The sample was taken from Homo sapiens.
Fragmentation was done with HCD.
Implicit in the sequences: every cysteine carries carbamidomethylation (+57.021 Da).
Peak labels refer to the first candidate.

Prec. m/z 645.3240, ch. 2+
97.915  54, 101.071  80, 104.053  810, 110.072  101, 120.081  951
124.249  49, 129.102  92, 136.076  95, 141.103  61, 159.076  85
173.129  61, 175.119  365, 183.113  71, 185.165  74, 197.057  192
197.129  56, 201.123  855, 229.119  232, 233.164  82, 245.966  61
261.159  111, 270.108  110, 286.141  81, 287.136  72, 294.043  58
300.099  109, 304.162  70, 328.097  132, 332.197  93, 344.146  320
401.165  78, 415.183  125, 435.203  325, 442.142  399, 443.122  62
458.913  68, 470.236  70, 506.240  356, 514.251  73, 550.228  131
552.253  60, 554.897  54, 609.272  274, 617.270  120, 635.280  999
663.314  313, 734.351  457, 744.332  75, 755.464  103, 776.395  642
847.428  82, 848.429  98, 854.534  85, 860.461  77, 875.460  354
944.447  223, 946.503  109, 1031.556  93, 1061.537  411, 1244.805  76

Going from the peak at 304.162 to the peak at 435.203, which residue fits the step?
The residue mass of methionine (M) is 131.040, which matches the gap of 131.041.

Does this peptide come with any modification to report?
Yes, the peptide bears deamidation on N3.

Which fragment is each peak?
* 104.053 = immonium M
* 175.119 = y1
* 201.123 = a2
* 229.119 = b2
* 286.141 = int N[+0.9840]AV
* 287.136 = y2-NH3
* 304.162 = y2
* 344.146 = b3
* 415.183 = b4
* 435.203 = y3
* 514.251 = b5
* 550.228 = y4
* 663.314 = y5
* 776.395 = y6
* 875.460 = y7
* 946.503 = y8
* 1061.537 = y9

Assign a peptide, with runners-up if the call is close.
1. DIN[+0.9840]AVLIDMER | 99%

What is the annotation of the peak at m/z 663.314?
m/z 663.314 corresponds to y5, i.e. the last 5 residues (IDMER), charge 1+.

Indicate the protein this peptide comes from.
Double-stranded RNA-specific adenosine deaminase (ADAR, P55265), residues 329 to 339.